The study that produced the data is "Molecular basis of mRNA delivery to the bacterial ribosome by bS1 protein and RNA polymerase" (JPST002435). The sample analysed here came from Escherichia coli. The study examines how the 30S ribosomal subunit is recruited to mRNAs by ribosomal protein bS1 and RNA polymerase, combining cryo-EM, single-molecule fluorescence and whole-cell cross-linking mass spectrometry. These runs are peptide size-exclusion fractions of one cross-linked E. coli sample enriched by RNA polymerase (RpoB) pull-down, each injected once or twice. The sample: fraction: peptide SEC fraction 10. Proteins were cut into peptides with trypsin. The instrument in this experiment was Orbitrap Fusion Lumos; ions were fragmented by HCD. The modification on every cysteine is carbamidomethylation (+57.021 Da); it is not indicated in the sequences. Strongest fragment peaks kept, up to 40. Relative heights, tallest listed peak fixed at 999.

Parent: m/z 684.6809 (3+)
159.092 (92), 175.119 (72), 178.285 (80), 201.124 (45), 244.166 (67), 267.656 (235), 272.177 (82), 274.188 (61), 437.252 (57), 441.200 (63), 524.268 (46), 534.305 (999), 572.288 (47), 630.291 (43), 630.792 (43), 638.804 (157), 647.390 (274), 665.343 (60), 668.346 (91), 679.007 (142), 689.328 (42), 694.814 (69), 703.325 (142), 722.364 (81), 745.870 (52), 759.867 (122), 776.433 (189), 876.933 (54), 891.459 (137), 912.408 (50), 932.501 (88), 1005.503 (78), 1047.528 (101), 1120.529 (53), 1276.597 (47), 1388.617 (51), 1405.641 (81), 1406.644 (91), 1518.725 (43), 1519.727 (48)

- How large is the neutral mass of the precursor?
  Neutral mass: 2051.021 Da; formula: (m/z − 1.00728) × 3.

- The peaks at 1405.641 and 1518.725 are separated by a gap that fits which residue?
  The gap comes to 113.084. The residue that fits is leucine or isoleucine (L/I), residue mass 113.084.

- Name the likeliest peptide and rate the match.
  WIDHLGPLDNDELPYVR 0.99

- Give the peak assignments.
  {"y1 +R": 175.119, "y2 +V": 274.188, "y3 +Y": 437.252, "y4 +P": 534.305, "y4++": 267.656, "y5 +L": 647.390, "y6 +E": 776.433, "y7 +D": 891.459, "y8 +N": 1005.503, "y9 +D": 1120.529, "y15++": 876.933, "b5": 665.343, "b6 +G": 722.364, "b8 +PL": 932.501, "b9 +D": 1047.528, "b9++": 524.268, "b11 +ND": 1276.597, "b11++": 638.804, "b12 +E": 1405.641, "b12++": 703.325, "b13 +L": 1518.725, "b13++": 759.867, "b10-H2O++": 572.288, "b11-NH3++": 630.291, "b12-NH3": 1388.617, "b12-NH3++": 694.814, "a2": 272.177, "prec-NH3+++": 679.007, "immonium W": 159.092, "b11-NH3++ isotope": 630.792, "b12 isotope": 1406.644, "b13 isotope": 1519.727}

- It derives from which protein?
  Diguanylate cyclase DgcZ (dgcZ, P31129), residues 57 to 73.